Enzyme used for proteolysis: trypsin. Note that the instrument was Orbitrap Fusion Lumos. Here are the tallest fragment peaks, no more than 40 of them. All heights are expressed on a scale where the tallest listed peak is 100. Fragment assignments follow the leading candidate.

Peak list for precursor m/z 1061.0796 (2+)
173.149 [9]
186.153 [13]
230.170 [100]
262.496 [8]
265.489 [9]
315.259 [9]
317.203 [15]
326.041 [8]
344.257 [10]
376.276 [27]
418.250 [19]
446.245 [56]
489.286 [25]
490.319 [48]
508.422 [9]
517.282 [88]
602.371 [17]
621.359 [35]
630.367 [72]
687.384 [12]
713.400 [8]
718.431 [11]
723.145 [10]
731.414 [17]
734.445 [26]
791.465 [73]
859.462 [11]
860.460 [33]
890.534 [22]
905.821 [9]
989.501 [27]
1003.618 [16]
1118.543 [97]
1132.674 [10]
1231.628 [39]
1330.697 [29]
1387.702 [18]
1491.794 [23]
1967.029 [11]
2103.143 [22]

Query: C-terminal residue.
Lysine [K].

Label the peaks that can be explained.
y1 376.276
y2 490.319
y3 621.359
y4 734.445
y5 791.465
y6 890.534
y7 1003.618
y11 1491.794
b1 317.203
b2 446.245
b3 517.282
b4 630.367
b5 731.414
b6 860.460
b7 989.501
b8 1118.543
b9 1231.628
b10 1330.697
b5-18 713.400
a2 418.250
a3 489.286
a4 602.371
intact tag 230.170

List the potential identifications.
[TMT6plex]-SEAITEEELVGLMNK[TMT6plex] (99%)

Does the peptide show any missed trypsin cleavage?
Zero.

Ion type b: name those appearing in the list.
b1, b2, b3, b4, b5, b6, b7, b8, b9 and b10.